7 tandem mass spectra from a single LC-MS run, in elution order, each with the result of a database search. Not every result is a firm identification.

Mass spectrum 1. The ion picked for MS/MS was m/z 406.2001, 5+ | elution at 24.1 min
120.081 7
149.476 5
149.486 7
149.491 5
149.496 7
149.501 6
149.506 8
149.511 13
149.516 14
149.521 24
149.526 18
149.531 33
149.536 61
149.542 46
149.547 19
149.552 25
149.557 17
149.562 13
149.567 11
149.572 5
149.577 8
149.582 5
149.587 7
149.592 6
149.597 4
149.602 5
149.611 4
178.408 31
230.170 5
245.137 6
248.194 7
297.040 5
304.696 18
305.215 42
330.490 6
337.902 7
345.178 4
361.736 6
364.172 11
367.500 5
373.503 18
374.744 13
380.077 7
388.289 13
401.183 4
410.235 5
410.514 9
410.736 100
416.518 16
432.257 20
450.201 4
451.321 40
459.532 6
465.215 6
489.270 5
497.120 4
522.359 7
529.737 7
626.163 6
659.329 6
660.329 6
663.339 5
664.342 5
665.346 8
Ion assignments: 451.321 (y1 +K(+304.21)); 522.359 (y2 +A); 345.178 (y3 2+ +E(+37.95)); 304.696 (b2 2+ +(+304.21)-FR); 410.736 (b4 2+ +PD); 401.183 (y4-NH3 2+); 465.215 (y5-H2O 2+); 529.737 (y6-H2O 2+); 497.120 (internal EEE(+37.95)A); 120.081 (imm(F)); 305.215 (whole tag)
Proposed peptide: (+304.21)-FRPDMEEEEAK(+304.21) + a calcium ion in place of two protons (+37.947 Da) (site open) (prob. 90%)

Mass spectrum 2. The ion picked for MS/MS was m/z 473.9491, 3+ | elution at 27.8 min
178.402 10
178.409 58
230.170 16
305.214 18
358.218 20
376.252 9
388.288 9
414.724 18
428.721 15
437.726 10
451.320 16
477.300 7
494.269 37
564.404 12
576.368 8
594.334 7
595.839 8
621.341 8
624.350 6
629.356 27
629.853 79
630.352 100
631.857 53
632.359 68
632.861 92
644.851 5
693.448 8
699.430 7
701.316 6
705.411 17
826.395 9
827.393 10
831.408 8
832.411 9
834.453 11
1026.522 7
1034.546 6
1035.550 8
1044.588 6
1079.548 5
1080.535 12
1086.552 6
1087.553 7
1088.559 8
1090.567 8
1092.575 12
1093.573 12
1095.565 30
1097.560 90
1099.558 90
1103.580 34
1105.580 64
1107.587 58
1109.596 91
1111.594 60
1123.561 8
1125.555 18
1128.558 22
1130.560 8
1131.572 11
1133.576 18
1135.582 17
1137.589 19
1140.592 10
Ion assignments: 451.320 (y1 +K(+304.21)); 564.404 (y2 +L); 358.218 (y3 2+ +E(+21.98)); 1044.588 (y6 +TVE); 376.252 (b1 +(+304.21)-A); 477.300 (b2 +T); 576.368 (b3 +V); 705.411 (b4 +E); 305.214 (whole tag)
Proposed peptide: (+304.21)-ATVEELK(+304.21), carrying a sodium ion in place of a proton (+21.982 Da) at an undetermined site (prob. 20%); or (+304.21)-ATVEEIK(+304.21) with a sodium ion in place of a proton (+21.982 Da); the site is not settled (prob. 20%); or anything else (prob. 60%)
The sequence fits with Ile and with Leu.

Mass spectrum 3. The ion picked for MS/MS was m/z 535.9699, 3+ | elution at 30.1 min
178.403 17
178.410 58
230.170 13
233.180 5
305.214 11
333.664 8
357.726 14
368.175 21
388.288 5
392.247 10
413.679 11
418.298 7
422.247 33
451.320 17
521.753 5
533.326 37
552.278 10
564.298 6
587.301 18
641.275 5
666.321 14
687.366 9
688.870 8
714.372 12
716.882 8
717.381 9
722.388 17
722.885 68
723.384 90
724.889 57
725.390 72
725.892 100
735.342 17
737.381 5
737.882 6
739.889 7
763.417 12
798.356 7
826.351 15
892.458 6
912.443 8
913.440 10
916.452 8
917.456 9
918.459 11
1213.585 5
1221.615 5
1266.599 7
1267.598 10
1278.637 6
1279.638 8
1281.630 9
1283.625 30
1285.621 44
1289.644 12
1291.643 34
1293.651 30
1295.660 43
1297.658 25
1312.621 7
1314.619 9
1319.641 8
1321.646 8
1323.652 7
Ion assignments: no assignments
Proposed peptide: no reliable match

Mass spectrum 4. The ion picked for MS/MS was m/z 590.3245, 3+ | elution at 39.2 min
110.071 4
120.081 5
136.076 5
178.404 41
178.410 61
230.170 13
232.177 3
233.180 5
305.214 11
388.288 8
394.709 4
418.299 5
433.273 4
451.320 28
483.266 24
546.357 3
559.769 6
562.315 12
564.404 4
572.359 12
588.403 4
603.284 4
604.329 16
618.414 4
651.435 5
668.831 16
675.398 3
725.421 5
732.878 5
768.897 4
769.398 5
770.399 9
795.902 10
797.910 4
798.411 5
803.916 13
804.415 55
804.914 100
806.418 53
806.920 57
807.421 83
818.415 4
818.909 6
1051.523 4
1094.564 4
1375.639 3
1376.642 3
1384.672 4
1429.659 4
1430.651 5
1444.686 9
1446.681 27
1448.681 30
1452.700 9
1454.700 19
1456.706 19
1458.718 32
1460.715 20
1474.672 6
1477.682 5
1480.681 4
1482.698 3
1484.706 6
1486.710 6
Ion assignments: 451.320 (y1 +K(+304.21)); 564.404 (y2 +L); 651.435 (y3 +S); 483.266 (y5 2+ +YE(+21.98)); 1094.564 (y6 +E); 604.329 (y7 2+ +L); 433.273 (b2 +(+304.21)-GA); 562.315 (b3 +E); 675.398 (b4 +L); 136.076 (imm(Y)); 305.214 (whole tag)
Proposed peptide: (+304.21)-GAELEYESLK(+304.21) plus a sodium ion in place of a proton (+21.982 Da), site not determined (prob. 40%); or anything else (prob. 60%)

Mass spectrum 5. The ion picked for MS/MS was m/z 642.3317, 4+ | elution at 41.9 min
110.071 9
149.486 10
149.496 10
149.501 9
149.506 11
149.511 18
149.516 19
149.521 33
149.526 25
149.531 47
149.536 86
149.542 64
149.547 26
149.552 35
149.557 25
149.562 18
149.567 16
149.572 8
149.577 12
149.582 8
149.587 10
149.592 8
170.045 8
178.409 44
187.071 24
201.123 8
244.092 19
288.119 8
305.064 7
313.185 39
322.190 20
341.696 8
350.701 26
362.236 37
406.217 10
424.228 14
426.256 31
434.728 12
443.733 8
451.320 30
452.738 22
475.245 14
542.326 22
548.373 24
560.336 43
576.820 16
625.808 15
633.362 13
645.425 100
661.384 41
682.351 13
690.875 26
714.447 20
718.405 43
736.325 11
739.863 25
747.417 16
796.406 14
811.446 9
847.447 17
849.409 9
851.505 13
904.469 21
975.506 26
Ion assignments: 451.320 (y1 +K(+304.21)); 548.373 (y2 +P); 645.425 (y3 +P); 475.245 (y5 2+ +HS(+79.97)); 625.808 (y8 2+ +SDV); 682.351 (y9 2+ +L); 739.863 (y10 2+ +D); 796.406 (y11 2+ +L); 362.236 (b1 +(+304.21)-G); 560.336 (b3 +PT); 661.384 (b4 +T); 718.405 (b5 +G); 847.447 (b6 +E); 904.469 (b7 +G); 975.506 (b8 +A); 714.447 (y4-H3PO4); 851.505 (y5-H3PO4); 426.256 (y5-H3PO4 2+); 576.820 (y8-H3PO4 2+); 633.362 (y9-H3PO4 2+); 690.875 (y10-H3PO4 2+); 747.417 (y11-H3PO4 2+); 811.446 (y13-H3PO4 2+); 542.326 (b3-H2O); 187.071 (internal GE); 201.123 (internal LS); 244.092 (internal GEG); 288.119 (internal TGE); 305.064 (internal HS(+79.97)); 110.071 (imm(H))
Proposed peptide: (+304.21)-GPTTGEGALDLSDVHS(+79.97)PPK(+304.21) (prob. 99%)
Chemical formula: C96[13C]14H179N24[15N]4O39P
Error: +0.2 ppm

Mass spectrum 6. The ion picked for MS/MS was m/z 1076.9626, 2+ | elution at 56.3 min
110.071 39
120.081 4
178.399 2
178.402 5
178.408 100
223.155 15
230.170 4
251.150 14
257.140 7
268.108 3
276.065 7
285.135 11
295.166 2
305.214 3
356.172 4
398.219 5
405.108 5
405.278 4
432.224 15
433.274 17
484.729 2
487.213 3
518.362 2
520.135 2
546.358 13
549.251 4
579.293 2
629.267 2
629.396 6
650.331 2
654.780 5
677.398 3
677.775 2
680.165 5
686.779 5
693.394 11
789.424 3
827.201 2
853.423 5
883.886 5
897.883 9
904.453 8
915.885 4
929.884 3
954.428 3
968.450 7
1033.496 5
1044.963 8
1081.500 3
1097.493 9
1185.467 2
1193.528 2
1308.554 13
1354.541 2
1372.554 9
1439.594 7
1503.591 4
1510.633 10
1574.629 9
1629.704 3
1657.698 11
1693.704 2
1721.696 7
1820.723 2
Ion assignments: 295.166 (y2 +IY); 432.224 (y3 +H); 579.293 (y4 +F); 650.331 (y5 +A); 1185.467 (y9); 433.274 (b1 +(+304.21)-Q); 546.358 (b2 +L); 693.394 (b3 +M(+15.99)); 853.423 (b4 +C(+57.02)); 968.450 (b5 +D); 1097.493 (b6 +E); 1372.554 (b8 +C(+57.02)D); 1503.591 (b9 +M); 1574.629 (b10 +A); 1721.696 (b11 +F); 929.884 (b12 2+ +H); 629.396 (b3-CH4SO); 789.424 (b4-CH4SO); 904.453 (b5-CH4SO); 1033.496 (b6-CH4SO); 1193.528 (b7-CH4SO); 1308.554 (b8-CH4SO); 1354.541 (b8-H2O); 1439.594 (b9-CH4SO); 1510.633 (b10-CH4SO); 1657.698 (b11-CH4SO); 405.278 (a1); 518.362 (a2); 1693.704 (a11); 1044.963 (parent-CH4SO 2+); 356.172 (internal AFH); 398.219 (internal FHI); 405.108 (internal C(+57.02)DE); 487.213 (internal MAFH); 520.135 (internal DEC(+57.02)D); 110.071 (imm(H)); 120.081 (imm(F)); 305.214 (whole tag)
Proposed peptide: (+304.21)-QLM(+15.99)C(+57.02)DEC(+57.02)DMAFHIY (prob. 99%)
Chemical formula: C85[13C]7H138N20[15N]2O29S4
Error: +2.2 ppm

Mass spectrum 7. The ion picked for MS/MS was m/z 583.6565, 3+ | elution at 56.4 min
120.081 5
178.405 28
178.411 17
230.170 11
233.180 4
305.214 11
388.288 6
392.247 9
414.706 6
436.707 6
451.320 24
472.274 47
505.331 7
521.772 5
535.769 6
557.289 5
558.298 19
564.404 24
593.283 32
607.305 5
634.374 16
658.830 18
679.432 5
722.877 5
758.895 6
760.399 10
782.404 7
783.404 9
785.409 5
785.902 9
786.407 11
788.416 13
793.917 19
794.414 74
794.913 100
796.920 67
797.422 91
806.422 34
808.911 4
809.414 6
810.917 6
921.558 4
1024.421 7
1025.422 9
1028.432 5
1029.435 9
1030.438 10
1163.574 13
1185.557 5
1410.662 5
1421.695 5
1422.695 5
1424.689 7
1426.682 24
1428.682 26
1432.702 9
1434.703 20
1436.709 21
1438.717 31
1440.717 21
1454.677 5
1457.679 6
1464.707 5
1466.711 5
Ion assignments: 451.320 (y1 +K(+304.21)); 564.404 (y2 +L); 472.274 (y5 2+ +LED(+21.98)); 558.298 (y7 2+ +GD); 392.247 (b1 +(+304.21)-S); 505.331 (b2 +L); 634.374 (b3 +E); 806.422 (b5 +GD); 1185.557 (b8 +LED(+21.98)); 788.416 (b5-H2O); 305.214 (whole tag)
Proposed peptide: (+304.21)-SLEGDLEDLK(+304.21), carrying a sodium ion in place of a proton (+21.982 Da) at an undetermined site (prob. 90%)

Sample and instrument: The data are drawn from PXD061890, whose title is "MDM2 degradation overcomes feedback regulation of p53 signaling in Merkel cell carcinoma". The sample under study is from Homo sapiens. Cells lysed in 8 M urea/EPPS, reduced (TCEP), alkylated (iodoacetamide), methanol-chloroform precipitated, trypsin digested, TMT labelled and fractionated; analysed on Orbitrap Fusion Lumos. The digestion used trypsin. Acquisition: HCD on Orbitrap Fusion Lumos.